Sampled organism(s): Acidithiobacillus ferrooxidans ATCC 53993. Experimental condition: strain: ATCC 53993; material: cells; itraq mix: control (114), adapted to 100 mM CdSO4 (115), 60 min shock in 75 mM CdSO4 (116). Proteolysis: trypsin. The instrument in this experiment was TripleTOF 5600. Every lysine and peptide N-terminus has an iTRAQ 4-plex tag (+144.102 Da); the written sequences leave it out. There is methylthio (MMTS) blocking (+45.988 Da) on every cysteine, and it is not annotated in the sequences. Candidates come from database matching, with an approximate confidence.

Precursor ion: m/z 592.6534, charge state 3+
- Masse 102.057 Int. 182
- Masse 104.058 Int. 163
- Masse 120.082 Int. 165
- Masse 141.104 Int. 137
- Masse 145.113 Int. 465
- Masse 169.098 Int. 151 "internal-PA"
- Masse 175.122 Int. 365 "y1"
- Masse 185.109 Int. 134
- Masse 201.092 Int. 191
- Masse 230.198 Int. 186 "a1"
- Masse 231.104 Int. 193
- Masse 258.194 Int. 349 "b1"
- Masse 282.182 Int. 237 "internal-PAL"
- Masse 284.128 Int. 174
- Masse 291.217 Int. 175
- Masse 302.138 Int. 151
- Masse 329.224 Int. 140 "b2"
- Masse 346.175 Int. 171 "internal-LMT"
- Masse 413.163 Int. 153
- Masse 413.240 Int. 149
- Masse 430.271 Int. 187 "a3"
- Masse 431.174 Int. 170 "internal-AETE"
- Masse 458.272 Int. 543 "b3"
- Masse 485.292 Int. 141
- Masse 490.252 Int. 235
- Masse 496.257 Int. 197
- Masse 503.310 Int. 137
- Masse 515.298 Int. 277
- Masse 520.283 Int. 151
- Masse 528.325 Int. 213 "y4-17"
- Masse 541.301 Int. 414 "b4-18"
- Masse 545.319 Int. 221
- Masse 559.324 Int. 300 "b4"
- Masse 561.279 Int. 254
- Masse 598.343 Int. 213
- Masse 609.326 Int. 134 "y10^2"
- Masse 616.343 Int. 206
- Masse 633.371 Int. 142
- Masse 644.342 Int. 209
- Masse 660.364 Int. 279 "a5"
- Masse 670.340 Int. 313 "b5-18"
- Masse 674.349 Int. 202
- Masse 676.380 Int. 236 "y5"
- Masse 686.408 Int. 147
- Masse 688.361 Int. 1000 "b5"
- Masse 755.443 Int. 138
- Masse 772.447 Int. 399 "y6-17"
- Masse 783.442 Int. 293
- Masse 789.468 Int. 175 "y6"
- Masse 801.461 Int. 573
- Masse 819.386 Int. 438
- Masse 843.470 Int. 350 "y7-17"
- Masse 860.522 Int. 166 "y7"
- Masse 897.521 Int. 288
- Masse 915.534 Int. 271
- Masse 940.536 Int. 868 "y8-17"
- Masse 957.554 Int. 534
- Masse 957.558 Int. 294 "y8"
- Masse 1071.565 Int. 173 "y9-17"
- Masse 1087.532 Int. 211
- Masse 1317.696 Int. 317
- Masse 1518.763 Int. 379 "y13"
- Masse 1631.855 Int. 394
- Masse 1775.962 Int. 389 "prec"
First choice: IAETEMPALMTIRR
Est. probability: 0.99
Formula: C73[13C]3H134N21[15N]O22S2
Calculated mass: 1774.9555 Da
Source protein: Adenosylhomocysteinase (ahcY, A0A2W1K676)